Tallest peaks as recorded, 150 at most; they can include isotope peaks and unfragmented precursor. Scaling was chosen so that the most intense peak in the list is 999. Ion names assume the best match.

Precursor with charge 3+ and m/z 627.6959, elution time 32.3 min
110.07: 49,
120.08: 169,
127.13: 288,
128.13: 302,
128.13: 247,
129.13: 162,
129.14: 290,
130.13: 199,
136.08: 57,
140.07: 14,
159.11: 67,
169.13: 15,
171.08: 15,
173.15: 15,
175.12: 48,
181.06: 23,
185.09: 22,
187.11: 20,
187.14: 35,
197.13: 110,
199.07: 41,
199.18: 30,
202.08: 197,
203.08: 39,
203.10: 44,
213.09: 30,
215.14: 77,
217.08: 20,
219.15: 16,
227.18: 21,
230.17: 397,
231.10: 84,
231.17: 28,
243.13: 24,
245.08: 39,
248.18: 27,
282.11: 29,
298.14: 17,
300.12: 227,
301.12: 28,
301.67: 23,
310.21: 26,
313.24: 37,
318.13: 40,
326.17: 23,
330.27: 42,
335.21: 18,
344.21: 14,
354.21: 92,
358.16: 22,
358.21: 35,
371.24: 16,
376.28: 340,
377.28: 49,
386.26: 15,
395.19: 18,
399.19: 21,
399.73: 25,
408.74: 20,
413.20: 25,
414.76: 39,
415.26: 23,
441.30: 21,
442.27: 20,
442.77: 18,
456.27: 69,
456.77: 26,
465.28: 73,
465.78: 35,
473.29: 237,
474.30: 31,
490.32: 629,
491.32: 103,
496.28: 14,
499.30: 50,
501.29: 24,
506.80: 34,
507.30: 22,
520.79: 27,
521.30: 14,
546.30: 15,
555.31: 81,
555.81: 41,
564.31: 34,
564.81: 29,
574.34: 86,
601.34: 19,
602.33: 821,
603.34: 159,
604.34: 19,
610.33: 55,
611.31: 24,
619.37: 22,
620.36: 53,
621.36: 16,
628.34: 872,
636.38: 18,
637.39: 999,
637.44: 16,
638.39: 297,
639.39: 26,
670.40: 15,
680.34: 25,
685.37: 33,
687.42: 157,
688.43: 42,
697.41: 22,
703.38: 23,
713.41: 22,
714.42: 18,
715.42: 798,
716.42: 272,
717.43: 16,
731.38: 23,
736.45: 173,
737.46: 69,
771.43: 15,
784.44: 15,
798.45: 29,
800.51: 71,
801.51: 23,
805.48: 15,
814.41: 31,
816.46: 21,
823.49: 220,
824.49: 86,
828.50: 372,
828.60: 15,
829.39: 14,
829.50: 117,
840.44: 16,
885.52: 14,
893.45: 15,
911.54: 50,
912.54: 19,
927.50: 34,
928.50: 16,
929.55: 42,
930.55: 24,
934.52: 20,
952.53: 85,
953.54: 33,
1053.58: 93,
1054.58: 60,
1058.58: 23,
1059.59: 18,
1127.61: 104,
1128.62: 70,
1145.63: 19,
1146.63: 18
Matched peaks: F immonium at 120.08, reporter at 127.13, reporter at 128.13, reporter at 128.13, reporter at 129.13, reporter at 129.14, reporter at 130.13, internal-SV-CO at 159.11, internal-SV at 187.11, internal-LT-CO at 187.14, internal-LT-H2O at 197.13, internal-ES-H2O at 199.07, internal-IL-CO at 199.18, internal-TE-CO at 203.10, internal-TE-H2O at 213.09, internal-LT at 215.14, internal-ES at 217.08, internal-IL at 227.18, whole tag at 230.17, internal-TE at 231.10, whole tag 13C at 231.17, internal-EI at 243.13, internal-DE at 245.08, internal-TES-H2O at 300.12, internal-TES-H2O 13C at 301.12, b3++ at 301.67, internal-TES at 318.13, a1+ at 330.27, internal-DEI at 358.16, b4++ at 358.21, y1+ at 376.28, y1+ 13C at 377.28, b5++ at 414.76, b5++ 13C at 415.26, b6++ at 465.28, b6++ 13C at 465.78, b2+ at 473.29, b2+ 13C at 474.30, y2+ at 490.32, y2+ 13C at 491.32, b7-H2O++ at 520.79, b7-H2O++ 13C at 521.30, b8-H2O++ at 564.31, b8-H2O++ 13C at 564.81, a3+ at 574.34, b3+ at 602.33, b3+ 13C at 603.34, b3+ 13C2 at 604.34, y3-NH3+ at 620.36, y3-NH3+ 13C at 621.36, y3+ at 637.39, y3+ 13C at 638.39, y3+ 13C2 at 639.39, a4+ at 687.42, a4+ 13C at 688.43, b4-H2O+ at 697.41, b4+ at 715.42, b4+ 13C at 716.42, b4+ 13C2 at 717.43, y4+ at 736.45, y4+ 13C at 737.46, a5+ at 800.51, a5+ 13C at 801.51, y5-H2O+ at 805.48, y5+ at 823.49, y5+ 13C at 824.49, b5+ at 828.50, b5+ 13C at 829.50, b6-H2O+ at 911.54, b6-H2O+ 13C at 912.54, b6+ at 929.55, b6+ 13C at 930.55, y6-H2O+ at 934.52, y6+ at 952.53, y6+ 13C at 953.54, y7+ at 1053.58, y7+ 13C at 1054.58, b7+ at 1058.58, b7+ 13C at 1059.59, b8-H2O+ at 1127.61, b8-H2O+ 13C at 1128.62, b8+ at 1145.63, b8+ 13C at 1146.63
Candidates:
1. K(+229.16)DEILTESVFNK(+229.16) (confidence 98%)
Elemental formula: C79[13C]8H143N17[15N]2O26; Theoretical neutral mass: 1880.0661 Da; Intensity explained: 79%; Cleavages seen: 10 of 11; Protein: glycine dehydrogenase (aminomethyl-transferring) (gcvP, A0A411DL98); Observed mass: 1880.066 Da

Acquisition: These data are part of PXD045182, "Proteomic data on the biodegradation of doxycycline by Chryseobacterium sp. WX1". Material from Chryseobacterium sp. P567 was analysed. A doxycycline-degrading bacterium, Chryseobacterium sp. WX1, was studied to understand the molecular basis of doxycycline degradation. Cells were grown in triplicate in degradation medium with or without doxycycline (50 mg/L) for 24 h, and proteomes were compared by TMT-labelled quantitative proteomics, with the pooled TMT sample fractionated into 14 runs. The sample: strain: WX1; material: cells; time: 24 h; medium: doxycycline degradation medium. For digestion, trypsin was used. MS/MS on Orbitrap Exploris 480, fragmentation by HCD.